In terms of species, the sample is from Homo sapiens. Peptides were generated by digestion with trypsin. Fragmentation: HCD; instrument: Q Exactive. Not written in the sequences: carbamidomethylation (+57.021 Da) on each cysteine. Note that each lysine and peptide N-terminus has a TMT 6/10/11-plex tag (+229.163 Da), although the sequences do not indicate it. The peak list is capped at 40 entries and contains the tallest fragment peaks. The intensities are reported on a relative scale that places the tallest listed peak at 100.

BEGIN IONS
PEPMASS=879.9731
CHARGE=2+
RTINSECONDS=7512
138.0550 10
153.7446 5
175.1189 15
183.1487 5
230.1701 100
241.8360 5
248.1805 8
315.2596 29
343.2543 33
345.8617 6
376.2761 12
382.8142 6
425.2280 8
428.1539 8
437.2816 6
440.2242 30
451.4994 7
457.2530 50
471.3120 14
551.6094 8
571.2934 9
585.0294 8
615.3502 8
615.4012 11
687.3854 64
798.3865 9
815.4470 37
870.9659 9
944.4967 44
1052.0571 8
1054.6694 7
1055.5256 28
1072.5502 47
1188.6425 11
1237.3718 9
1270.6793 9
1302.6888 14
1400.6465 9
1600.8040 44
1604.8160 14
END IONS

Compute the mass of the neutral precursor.
The neutral mass is 1757.932 Da, from (m/z − 1.00728) × 2.

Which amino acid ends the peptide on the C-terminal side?
R (arginine).

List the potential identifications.
LQTDQPIYNPGQR
Reliability: 0.99
Runners-up: none found

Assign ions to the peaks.
y1 at 175.1189 | cleaved tag at 230.1701 | a1 at 315.2596 | b1 at 343.2543 | y4-NH3 at 440.2242 | y4 at 457.2530 | b2 at 471.3120 | y5 at 571.2934 | b4 at 687.3854 | b5 at 815.4470 | precursor-H2O++ at 870.9659 | y8 at 944.4967 | y9-NH3 at 1055.5256 | y9 at 1072.5502 | b8 at 1188.6425 | b9 at 1302.6888